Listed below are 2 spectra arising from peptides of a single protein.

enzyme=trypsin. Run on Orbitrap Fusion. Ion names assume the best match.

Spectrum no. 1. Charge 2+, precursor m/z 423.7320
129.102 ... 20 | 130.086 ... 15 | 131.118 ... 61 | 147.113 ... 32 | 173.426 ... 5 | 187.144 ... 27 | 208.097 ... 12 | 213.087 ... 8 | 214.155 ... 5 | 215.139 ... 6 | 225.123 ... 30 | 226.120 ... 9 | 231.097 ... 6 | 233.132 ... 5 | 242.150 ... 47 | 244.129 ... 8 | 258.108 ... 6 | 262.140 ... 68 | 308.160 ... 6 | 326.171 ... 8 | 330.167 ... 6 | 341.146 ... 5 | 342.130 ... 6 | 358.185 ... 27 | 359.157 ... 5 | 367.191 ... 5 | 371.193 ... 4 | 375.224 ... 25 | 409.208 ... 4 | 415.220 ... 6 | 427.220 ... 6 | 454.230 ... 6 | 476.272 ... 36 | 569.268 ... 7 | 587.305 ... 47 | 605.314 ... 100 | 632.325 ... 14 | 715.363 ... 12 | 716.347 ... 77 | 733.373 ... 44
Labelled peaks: y1 +K at 147.11 | y2 +D at 262.14 | y3 +I at 375.22 | y4 +T at 476.27 | y5 +E at 605.31 | y6 +Q at 733.37 | y6 2+ at 367.19 | b2 +LQ at 242.15 | b3 +E at 371.19 | y1-H2O at 129.10 | y1-NH3 at 130.09 | y2-H2O at 244.13 | y5-H2O at 587.31 | y6-H2O at 715.36 | y6-NH3 at 716.35 | y6-H2O 2+ at 358.19 | b2-NH3 at 225.12 | b4-H2O at 454.23 | a2 at 214.16 | p-NH3 2+ at 415.22 | internal TI-CO at 187.14 | internal ET-H2O at 213.09 | internal TI at 215.14 | internal ET at 231.10 | internal QE at 258.11 | internal TID at 330.17 | internal QET-H2O at 341.15 | internal QET at 359.16
Hits:
* LQETIDK - 0.99

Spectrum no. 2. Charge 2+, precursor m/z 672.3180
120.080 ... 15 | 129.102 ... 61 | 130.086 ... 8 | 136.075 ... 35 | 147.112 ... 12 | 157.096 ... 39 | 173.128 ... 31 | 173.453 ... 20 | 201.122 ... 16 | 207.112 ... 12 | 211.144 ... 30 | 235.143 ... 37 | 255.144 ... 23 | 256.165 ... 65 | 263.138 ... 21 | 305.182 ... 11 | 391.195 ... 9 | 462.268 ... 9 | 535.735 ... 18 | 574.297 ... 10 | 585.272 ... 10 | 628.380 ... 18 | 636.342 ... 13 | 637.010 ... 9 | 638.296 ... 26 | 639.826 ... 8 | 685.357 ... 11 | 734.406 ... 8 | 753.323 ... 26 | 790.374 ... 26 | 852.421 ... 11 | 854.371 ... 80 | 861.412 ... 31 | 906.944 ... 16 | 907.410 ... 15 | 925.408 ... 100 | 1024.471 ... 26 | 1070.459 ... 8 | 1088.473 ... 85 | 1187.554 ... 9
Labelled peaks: y1 +K at 147.11 | y3 +GT at 305.18 | y5 +WM[+15.9949] at 638.30 | y6 +D at 753.32 | y7 +T at 854.37 | y8 +A at 925.41 | y9 +Y at 1088.47 | b2 +GV at 157.10 | b3 +V at 256.17 | y1-NH3 at 130.09 | y5-CH4SO at 574.30 | y7-CH4SO at 790.37 | y8-CH4SO at 861.41 | y9-CH4SO at 1024.47 | y9-H2O at 1070.46 | y9-H2O 2+ at 535.74 | y10-H2O 2+ at 585.27 | a2 at 129.10 | internal VY-CO at 235.14 | internal VY at 263.14 | immonium Y at 136.08
Hits:
* GVVYATDWM[+15.9949]GTK - 0.99

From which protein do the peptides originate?
Basic membrane protein (CLOSTASPAR_02179, C0CYV2, [Clostridium] asparagiforme).

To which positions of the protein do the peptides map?
GVVYATDWMGTK (323-334), LQETIDK (343-349).

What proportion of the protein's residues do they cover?
That is 19 of 360 residues, so 5%.